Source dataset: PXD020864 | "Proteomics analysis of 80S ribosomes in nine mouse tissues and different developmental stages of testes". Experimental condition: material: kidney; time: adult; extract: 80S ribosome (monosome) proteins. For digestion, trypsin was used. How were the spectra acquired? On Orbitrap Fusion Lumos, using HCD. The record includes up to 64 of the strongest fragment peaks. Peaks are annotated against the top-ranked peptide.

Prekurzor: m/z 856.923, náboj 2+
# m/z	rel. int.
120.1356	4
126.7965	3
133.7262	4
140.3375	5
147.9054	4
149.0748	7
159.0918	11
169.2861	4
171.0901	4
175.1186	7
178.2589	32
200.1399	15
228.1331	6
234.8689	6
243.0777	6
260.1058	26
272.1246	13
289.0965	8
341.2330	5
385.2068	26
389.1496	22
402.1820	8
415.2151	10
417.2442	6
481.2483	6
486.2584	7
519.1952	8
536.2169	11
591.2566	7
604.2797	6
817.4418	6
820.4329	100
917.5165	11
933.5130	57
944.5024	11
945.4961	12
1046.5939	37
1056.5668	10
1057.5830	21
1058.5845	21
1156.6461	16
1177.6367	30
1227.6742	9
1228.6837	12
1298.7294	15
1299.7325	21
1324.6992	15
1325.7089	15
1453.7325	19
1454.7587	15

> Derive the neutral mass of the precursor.
1711.831 Da, where the mass equals 2 times (m/z − 1.00728).

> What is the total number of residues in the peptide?
15 residues long.

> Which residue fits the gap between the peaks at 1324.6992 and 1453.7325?
The match is glutamate (E): gap 129.0333, residue mass 129.0426.

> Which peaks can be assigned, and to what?
y1+ at 175.1186 | internal VGA at 228.1331 | b2-NH3+ at 243.0777 | b2+ at 260.1058 | b3+ at 389.1496 | b4-NH3+ at 519.1952 | b4+ at 536.2169 | y8+ at 820.4329 | y9+ at 933.5130 | y10+ at 1046.5939 | y11+ at 1177.6367 | y12+ at 1324.6992 | y12+ isotope at 1325.7089 | y13+ at 1453.7325

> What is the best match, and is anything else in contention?
MQEFMILPVGASSFR (confidence 0.99)

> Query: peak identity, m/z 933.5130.
Identity of m/z 933.5130: y9+ - the last 9 residues (LPVGASSFR), charge 1+.

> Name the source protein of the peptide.
Alpha-enolase (Eno1, P17182), residues 165 to 179 (shared; other genes: 1).

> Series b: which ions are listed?
b2, b3 and b4.